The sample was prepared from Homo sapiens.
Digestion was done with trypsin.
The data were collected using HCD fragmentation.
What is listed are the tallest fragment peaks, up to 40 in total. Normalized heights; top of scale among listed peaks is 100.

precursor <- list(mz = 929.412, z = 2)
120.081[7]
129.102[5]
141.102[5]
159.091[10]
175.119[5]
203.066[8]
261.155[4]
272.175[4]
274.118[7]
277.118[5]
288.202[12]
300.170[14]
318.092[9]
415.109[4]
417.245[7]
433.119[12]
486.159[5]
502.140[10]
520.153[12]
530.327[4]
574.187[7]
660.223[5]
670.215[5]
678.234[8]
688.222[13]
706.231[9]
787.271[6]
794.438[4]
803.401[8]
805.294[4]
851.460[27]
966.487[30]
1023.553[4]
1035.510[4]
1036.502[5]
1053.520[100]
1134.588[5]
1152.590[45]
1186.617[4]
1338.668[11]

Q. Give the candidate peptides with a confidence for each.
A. SDDDSWVSN[+0.9840]GTYLELR (confidence 99%)

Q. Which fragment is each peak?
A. imm W 159.091; y1 175.119; b2 203.066; internal SW 274.118; y2 288.202; b3 318.092; b4-H2O 415.109; y3 417.245; b4 433.119; b5-H2O 502.140; b5 520.153; y4 530.327; a6 678.234; b6-H2O 688.222; b6 706.231; y6 794.438; b7 805.294; y7 851.460; y8 966.487; y9-H2O 1035.510; y9-NH3 1036.502; y9 1053.520; y10 1152.590; y11 1338.668

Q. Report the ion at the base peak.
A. That peak, m/z 1053.520, is y9: the last 9 residues (SNGTYLELR), charge 1+.

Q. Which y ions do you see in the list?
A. y1, y2, y3, y4, y6, y7, y8, y9, y10 and y11.

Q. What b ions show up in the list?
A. b2, b3, b4, b5, b6 and b7.

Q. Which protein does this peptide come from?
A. Oxysterol-binding protein-related protein 3 (OSBPL3, Q9H4L5), residues 858 to 873.